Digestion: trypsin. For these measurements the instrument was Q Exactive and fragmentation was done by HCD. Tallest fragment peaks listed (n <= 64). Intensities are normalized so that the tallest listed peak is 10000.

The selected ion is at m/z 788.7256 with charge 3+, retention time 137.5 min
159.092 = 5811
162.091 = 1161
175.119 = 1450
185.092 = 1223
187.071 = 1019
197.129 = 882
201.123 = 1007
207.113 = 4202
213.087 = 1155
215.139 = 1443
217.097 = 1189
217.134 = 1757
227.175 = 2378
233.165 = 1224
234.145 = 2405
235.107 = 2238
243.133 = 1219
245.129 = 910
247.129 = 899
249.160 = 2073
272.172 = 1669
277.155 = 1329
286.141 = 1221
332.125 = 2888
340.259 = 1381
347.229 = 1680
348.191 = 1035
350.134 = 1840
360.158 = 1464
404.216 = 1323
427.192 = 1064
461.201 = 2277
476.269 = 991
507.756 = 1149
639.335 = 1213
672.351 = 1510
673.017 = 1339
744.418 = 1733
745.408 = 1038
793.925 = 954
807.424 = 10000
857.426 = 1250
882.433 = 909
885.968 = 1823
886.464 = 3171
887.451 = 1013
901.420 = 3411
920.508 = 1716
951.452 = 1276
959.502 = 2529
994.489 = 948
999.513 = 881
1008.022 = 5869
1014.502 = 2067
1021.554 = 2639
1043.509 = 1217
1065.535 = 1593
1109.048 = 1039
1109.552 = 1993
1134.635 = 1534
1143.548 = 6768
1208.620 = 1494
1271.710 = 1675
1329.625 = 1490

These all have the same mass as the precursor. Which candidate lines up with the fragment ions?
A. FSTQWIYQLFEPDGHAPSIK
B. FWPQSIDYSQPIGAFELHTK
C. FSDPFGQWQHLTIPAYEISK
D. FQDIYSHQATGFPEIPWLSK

Answer: C (FSDPFGQWQHLTIPAYEISK).

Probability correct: 99%
What each peak is:
234.145 y2
347.229 y3
476.269 y4
639.335 y5
807.424 y7
404.216 y7 2+
920.508 y8
1021.554 y9
1134.635 y10
885.968 y15 2+
959.502 y16 2+
1008.022 y17 2+
672.351 y17 3+
1065.535 y18 2+
1109.048 y19 2+
235.107 b2
350.134 b3
999.513 y17-NH3 2+
217.097 b2-H2O
332.125 b3-H2O
207.113 a2
185.092 internal-DP-CO
197.129 internal-LT-H2O
201.123 internal-IS
213.087 internal-DP
215.139 internal-LT
217.134 internal-PF-CO
243.133 internal-EI
245.129 internal-PF
360.158 internal-DPF
461.201 internal-PAYE
159.092 immonium W
886.464 y15 2+ isotope
1109.552 y19 2+ isotope